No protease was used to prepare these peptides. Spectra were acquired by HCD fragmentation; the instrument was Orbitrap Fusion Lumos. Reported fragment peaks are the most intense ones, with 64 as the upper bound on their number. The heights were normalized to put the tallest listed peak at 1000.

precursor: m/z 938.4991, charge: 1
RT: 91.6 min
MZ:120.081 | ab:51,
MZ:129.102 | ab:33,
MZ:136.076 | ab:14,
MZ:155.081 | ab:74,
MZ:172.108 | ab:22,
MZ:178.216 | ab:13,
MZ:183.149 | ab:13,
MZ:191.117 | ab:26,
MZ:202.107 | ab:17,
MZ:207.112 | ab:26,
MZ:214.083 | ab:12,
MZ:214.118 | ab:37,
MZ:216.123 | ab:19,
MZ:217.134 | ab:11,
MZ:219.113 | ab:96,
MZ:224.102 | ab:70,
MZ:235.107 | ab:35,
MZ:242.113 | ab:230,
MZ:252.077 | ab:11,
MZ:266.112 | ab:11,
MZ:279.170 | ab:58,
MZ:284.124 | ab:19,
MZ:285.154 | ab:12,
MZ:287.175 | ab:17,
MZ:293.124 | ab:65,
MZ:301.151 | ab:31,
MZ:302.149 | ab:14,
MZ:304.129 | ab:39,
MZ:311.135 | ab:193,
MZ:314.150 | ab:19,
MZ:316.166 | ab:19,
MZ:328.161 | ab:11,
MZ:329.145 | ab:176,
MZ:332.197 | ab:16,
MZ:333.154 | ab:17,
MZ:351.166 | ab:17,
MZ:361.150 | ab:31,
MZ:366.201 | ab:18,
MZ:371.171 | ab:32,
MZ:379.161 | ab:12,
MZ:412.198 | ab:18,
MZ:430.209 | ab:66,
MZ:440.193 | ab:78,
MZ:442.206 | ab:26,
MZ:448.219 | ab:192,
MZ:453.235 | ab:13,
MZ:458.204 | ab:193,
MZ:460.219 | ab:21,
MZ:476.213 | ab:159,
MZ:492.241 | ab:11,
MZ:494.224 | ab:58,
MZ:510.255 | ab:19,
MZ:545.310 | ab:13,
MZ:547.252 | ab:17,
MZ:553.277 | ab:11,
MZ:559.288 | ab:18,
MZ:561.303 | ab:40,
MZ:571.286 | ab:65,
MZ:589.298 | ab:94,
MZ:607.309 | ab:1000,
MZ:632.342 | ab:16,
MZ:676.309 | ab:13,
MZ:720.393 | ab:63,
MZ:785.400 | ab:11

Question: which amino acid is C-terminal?
Leucine or isoleucine, written L/I.

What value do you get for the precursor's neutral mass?
M = (m/z − 1.00728) × 1 = 937.492 Da.

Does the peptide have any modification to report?
No modification to report.

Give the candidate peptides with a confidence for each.
FAIPGSSFL
How sure: 0.99
Alternative assignments: none

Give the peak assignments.
279.170 -> y2; 366.201 -> y3; 453.235 -> y4; 510.255 -> y5; 607.309 -> y6; 720.393 -> y7; 219.113 -> b2; 332.197 -> b3; 492.241 -> y5-H2O; 589.298 -> y6-H2O; 191.117 -> a2; 224.102 -> PGS-H2O internal; 242.113 -> PGS internal; 329.145 -> PGSS internal; 379.161 -> GSSF internal; 476.213 -> PGSSF internal; 120.081 -> immonium F

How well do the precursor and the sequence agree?
Error +1.0 ppm vs. calculated m/z 938.4982.